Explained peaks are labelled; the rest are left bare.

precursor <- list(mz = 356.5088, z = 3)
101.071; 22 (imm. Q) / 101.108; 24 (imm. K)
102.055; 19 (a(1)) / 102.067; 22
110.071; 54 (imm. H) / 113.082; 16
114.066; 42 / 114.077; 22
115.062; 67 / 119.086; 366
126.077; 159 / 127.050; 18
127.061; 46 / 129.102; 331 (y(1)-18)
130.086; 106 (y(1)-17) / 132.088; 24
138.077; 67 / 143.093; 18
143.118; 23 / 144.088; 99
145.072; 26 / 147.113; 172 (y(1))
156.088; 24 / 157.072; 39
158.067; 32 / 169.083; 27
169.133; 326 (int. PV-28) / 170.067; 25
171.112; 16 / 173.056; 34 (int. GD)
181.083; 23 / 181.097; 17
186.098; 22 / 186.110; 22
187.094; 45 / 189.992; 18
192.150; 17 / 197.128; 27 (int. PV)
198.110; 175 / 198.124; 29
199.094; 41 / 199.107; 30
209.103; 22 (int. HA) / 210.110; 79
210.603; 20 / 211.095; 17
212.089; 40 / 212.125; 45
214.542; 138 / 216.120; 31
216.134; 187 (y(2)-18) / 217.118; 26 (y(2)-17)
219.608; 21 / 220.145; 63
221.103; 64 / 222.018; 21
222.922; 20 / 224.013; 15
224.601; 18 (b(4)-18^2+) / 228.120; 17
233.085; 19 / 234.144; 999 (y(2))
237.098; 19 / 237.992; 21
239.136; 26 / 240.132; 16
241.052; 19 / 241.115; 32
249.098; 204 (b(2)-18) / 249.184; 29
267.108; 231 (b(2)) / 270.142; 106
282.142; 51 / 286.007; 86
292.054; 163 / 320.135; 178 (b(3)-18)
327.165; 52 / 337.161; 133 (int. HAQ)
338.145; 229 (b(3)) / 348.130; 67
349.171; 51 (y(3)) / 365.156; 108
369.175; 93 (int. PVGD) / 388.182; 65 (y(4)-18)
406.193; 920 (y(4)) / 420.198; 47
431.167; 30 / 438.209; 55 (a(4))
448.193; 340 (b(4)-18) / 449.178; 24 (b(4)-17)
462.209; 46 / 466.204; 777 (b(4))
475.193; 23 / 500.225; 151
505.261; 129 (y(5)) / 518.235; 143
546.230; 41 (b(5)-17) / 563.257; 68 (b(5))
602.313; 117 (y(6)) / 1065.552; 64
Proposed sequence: EHAQPVGDSK (confidence 99%)
Mods: none; Explained intensity: 63%; Bonds covered: 8 of 9; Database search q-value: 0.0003; Protein match: Chaperonin GroEL 1 (groEL1, Q05972); Location: 132-141; Observed mass: 1066.505 Da; Order not fixed by the main ion series: E1-H2

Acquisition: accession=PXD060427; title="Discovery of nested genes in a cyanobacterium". Sample organism: Synechocystis sp. PCC 6803. Experimental condition: strain: PCC 6803 wild type; material: cells; genotype: wild type carrying rhamnose-inducible FLAG-tagged protein plasmid; medium: CD medium, high-density cultivation; time: 24 h after rhamnose induction; extract: anti-FLAG co-immunoprecipitation eluate. Digested with trypsin. Acquisition was done on Q Exactive HF. Peaks come from MaxQuant's processed lists, in which most multiply charged fragments are given as 1+.